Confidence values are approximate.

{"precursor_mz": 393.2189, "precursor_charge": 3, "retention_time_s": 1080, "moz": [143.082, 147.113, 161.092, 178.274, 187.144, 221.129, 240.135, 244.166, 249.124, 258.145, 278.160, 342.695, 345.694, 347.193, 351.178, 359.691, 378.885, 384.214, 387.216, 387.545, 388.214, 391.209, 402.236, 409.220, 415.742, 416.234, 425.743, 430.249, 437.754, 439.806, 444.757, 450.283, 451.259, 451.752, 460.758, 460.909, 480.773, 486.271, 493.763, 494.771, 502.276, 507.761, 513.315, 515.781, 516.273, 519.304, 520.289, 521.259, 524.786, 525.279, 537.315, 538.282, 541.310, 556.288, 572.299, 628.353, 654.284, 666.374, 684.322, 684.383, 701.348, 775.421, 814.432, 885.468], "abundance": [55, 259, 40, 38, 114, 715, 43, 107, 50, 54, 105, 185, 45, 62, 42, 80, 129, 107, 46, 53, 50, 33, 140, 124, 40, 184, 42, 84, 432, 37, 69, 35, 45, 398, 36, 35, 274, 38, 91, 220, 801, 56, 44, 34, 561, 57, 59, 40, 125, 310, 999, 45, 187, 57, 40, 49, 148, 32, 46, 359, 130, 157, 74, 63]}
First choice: (+43.01)-QRARYLAEK
Confidence: 70%
Next best: other 30%
Neutral mass: 1176.635 Da
Peak assignments:
516.273,b8++
451.752,b7++
147.113,y1
416.234,b6++
701.348,b5-NH3
278.160,b4++
359.691,b5++
814.432,b6-NH3
885.468,b7-NH3
347.193,y3
507.761,b8-NH3++
258.145,y2-H2O
387.545,p-NH3+++
387.216,p-H2O+++
538.282,b4-NH3
351.178,b5-NH3++
425.743,y7++
391.209,internal ARY

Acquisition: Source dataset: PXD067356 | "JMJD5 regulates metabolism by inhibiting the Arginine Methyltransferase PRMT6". The study's record names Homo sapiens and Mus musculus. Sample details: genotype: JMJD5 wild type. Digestion was done with trypsin. How were the spectra acquired? On Orbitrap Fusion Lumos, using HCD.